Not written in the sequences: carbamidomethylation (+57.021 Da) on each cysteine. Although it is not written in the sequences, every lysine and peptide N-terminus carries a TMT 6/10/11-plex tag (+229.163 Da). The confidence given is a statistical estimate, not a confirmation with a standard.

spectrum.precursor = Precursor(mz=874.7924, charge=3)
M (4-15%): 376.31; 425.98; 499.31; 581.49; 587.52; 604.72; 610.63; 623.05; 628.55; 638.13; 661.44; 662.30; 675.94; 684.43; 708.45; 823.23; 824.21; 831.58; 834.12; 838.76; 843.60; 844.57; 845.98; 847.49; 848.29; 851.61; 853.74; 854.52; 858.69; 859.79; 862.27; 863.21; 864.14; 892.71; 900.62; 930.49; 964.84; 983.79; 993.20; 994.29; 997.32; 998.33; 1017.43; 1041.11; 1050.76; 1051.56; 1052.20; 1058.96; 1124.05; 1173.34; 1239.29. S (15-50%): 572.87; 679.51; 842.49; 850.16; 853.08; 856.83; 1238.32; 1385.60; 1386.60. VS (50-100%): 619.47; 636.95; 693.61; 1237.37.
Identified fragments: 376.31 [y1+ +K], 823.23 [y5+], 1237.37 [y9+], 619.47 [y9++], 675.94 [y10++ +I], 850.16 [b6+], 997.32 [b7+ +F], 499.31 [b7++], 572.87 [b8++ +M[Oxidation]], 1385.60 [b10+ +QI], 693.61 [b10++], 964.84 [b15++], 1124.05 [b18++ +GNF], 636.95 [b9++ or y3+], 993.20 [y7+ or b16++], 824.21 [y5+ iso1], 998.33 [b7+ iso1], 1238.32 [y9+ iso1], 1386.60 [b10+ iso1]
Putative peptide: LNHNAAFM[Oxidation]QIPM[Oxidation]GLEGNFK
Est. probability: 99%
Elemental formula: C111[13C]8H186N28[15N]2O32S2 | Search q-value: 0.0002 | Source protein: Elongation factor G, mitochondrial (GFM1, Q96RP9) | Protein positions: 194-212 | Residues the ladder does not order: L1-A6, P11-L14, G16-F18

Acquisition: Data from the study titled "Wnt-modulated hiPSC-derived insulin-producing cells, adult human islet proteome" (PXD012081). The sample is from Homo sapiens. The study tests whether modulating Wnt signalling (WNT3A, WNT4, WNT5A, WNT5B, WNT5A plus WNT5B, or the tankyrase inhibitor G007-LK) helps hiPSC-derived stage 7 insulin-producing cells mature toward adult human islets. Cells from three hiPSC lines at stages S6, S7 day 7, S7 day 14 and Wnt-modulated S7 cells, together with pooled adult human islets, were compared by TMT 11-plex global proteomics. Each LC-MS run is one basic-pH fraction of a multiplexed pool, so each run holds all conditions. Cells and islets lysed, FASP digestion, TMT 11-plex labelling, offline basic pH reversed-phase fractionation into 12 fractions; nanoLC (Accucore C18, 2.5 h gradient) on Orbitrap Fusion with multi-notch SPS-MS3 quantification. Sample conditions: run type: fraction series; material: hiPSC-derived pancreatic endocrine cells and adult pancreatic islets (mixed in TMT pool); extract: basic pH reversed-phase peptide fraction. Digestion was done with trypsin. MS instrument: Orbitrap Fusion | fragmentation: CID. Fragment m/z values are accurate only to about 0.5.